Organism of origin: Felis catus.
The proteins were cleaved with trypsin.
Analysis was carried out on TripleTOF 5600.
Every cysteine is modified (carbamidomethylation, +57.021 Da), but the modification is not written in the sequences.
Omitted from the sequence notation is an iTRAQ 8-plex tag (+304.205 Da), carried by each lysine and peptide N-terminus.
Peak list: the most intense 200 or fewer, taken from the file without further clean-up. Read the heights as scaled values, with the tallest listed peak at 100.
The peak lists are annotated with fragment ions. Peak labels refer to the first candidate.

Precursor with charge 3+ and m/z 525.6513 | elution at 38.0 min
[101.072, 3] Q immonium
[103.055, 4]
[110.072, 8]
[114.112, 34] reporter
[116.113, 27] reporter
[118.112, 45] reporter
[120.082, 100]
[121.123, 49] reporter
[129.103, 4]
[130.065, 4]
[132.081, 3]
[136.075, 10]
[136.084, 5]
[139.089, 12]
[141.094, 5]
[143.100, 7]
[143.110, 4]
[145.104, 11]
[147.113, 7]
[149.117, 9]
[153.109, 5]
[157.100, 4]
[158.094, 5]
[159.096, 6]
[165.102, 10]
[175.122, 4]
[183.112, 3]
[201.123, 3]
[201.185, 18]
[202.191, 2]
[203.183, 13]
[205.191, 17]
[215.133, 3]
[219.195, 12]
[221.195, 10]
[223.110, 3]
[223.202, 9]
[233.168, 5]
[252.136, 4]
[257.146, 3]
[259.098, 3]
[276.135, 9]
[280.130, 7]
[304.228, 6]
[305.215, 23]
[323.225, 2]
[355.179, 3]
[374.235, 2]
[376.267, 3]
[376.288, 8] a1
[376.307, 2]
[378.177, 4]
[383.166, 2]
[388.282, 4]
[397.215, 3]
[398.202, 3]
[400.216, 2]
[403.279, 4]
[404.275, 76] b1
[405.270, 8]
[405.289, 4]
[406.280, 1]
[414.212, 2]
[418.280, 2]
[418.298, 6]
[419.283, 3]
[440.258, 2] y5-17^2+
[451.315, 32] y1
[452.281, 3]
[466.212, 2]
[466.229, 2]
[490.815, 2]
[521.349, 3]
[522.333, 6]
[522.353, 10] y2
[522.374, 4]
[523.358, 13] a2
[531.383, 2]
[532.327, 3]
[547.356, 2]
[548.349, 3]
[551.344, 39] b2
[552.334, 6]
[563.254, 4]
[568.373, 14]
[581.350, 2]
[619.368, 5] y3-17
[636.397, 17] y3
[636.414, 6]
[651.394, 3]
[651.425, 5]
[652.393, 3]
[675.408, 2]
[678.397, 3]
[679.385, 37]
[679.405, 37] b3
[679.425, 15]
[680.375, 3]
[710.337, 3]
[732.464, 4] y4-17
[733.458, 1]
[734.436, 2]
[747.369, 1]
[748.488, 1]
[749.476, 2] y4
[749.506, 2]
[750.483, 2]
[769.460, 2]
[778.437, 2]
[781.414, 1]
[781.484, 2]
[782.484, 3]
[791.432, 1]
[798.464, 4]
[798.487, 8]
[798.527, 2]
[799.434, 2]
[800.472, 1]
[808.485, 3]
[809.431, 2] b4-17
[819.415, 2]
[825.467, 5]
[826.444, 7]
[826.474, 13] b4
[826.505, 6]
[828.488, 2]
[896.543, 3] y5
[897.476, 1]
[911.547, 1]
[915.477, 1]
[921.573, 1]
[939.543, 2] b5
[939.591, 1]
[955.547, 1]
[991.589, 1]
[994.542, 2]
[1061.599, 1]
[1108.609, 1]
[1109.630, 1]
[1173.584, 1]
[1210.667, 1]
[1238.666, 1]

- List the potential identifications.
  VFQFLNAK (prob. 99%)

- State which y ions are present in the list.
  y1, y2, y3, y4 and y5.